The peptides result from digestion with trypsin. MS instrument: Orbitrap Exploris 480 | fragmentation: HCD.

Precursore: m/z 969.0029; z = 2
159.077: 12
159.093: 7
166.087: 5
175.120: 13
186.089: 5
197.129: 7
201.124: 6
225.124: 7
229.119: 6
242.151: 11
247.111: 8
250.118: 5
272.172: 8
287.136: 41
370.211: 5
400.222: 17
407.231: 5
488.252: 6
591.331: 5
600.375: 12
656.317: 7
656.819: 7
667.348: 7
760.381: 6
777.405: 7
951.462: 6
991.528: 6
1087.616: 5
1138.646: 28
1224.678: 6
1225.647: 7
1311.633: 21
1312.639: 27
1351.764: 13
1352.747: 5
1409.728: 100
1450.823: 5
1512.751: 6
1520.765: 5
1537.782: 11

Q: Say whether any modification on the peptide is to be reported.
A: No reportable modification.

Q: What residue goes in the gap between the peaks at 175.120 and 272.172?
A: The step is 97.052; proline (P) has residue mass 97.053 and matches it.

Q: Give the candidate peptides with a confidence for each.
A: SAQLQPSSFTLWTAFPR (prob. 0.99)

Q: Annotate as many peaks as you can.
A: b2 = 159.077; imm(W) = 159.093; y1 = 175.120; internal QL = 242.151; y2 = 272.172; b3 = 287.136; internal QLQ = 370.211; b4 = 400.222; y5 = 591.331; y6-NH3 = 760.381; y6 = 777.405; y8 = 991.528; y10 = 1225.647; y12 = 1409.728; y13-NH3 = 1520.765; y13 = 1537.782
Probably co-isolated: VM(+15.99)LQVGGVPSPDIIELVR (2+, m/z 969.54): b2 = 247.111; b4 = 488.252; y10 = 1138.646; y13 = 1351.764; y14 = 1450.823